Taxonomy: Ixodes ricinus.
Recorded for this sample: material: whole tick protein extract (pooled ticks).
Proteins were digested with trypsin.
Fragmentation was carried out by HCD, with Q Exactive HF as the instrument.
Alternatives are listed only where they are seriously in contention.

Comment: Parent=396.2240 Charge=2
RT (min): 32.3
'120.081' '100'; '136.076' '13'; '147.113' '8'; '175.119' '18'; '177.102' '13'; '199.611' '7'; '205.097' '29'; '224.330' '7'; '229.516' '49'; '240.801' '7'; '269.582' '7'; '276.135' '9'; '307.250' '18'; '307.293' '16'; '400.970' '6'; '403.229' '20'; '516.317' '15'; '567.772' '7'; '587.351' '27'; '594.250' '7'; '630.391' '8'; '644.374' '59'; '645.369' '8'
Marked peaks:
y(1) +R: 175.119
y(3) +VE: 403.229
y(4) +L: 516.317
y(5) +A: 587.351
y(6) +G: 644.374
b(2) +FG: 205.097
b(3) +A: 276.135
a(2): 177.102
Imm-F: 120.081
Best candidate: FGALVER
Probability correct: 99%
Mods: none
Theoretical neutral mass: 790.4337 Da
Explained intensity: 63%
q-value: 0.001
Neutral mass: 790.433 Da
Order taken from the database: V5-E6